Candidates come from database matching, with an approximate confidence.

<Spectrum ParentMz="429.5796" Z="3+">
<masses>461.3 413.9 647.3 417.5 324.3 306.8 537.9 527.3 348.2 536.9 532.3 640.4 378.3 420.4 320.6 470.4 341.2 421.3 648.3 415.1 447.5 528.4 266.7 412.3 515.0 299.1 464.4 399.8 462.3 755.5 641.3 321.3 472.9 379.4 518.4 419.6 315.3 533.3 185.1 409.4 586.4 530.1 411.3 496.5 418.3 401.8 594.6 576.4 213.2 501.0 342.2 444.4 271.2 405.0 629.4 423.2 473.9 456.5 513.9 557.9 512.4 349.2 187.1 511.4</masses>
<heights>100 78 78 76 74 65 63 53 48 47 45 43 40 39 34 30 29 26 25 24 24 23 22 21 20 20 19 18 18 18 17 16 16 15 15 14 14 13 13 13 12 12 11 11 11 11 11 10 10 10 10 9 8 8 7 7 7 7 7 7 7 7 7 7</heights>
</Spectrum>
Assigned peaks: [(348.2, "y3 +NSK"), (461.3, "y4 +L"), (532.3, "y5 +A"), (266.7, "y5^2+"), (647.3, "y6 +D"), (324.3, "y6^2+"), (409.4, "y8^2+ +GL"), (341.2, "b3 +KVL"), (470.4, "b4 +E"), (640.4, "b6 +GL"), (320.6, "b6^2+"), (755.5, "b7 +D"), (378.3, "b7^2+"), (413.9, "b8^2+ +A"), (629.4, "y6-18"), (527.3, "b5 or b10^2+"), (462.3, "y4 iso1"), (533.3, "y5 iso1"), (641.3, "b6 iso1"), (648.3, "y6 iso1")]
Best match: KVLEGLDALNSK
Assignment confidence: near certain
Not ruled out: none found
PTMs: none; Formula: C56H99N15O19; Share of listed intensity explained: 50%; Bond coverage: 6 of 11; Protein: Uncharacterized protein (CHLRE_07g345500v5, A0A2K3DKY9); Stretches of unproven order: K1-L3, G5-L6, N10-K12

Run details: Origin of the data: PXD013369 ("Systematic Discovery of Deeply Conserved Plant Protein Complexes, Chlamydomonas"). The sample originates from Chlamydomonas reinhardtii. Sample details: run type: fraction series; strain: UTEX 2337 (cell wall-less); material: whole cells; extract: nuclear extract (CelLytic PN kit); method: size exclusion fractionation (BioSep-SEC-s4000), Orbitrap Fusion; fraction: 34. Digested with trypsin. Expect fragment mass errors of up to 0.5 m/z.